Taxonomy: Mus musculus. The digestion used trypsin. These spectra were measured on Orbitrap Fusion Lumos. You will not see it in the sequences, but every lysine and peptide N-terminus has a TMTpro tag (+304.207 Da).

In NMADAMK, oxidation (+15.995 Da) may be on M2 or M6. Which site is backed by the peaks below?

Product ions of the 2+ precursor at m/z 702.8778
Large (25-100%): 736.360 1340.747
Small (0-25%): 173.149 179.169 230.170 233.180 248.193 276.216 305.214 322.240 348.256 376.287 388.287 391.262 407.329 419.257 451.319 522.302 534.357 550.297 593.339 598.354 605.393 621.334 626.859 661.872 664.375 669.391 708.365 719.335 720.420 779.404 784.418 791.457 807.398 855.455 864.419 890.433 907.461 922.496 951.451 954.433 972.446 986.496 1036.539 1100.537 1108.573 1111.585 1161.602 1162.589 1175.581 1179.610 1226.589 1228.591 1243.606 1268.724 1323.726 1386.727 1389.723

The modified site is M6, giving NMADAM(ox)K. A fit to b2 at 550.297, b4 at 736.360 and b5 at 807.398 is obtained with M6 and not with M2.

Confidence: almost certain, 99%
What each peak is: [(305.214, "whole tag"), (391.262, "a1"), (419.257, "b1"), (451.319, "y1"), (522.302, "a2"), (534.357, "y2-CH4SO"), (550.297, "b2"), (593.339, "a3"), (598.354, "y2"), (605.393, "y3-CH4SO"), (621.334, "b3"), (669.391, "y3"), (708.365, "a4"), (719.335, "b4-NH3"), (720.420, "y4-CH4SO"), (736.360, "b4"), (779.404, "a5"), (784.418, "y4"), (791.457, "y5-CH4SO"), (807.398, "b5"), (855.455, "y5"), (890.433, "b6-CH4SO"), (922.496, "y6-CH4SO"), (954.433, "b6"), (986.496, "y6")]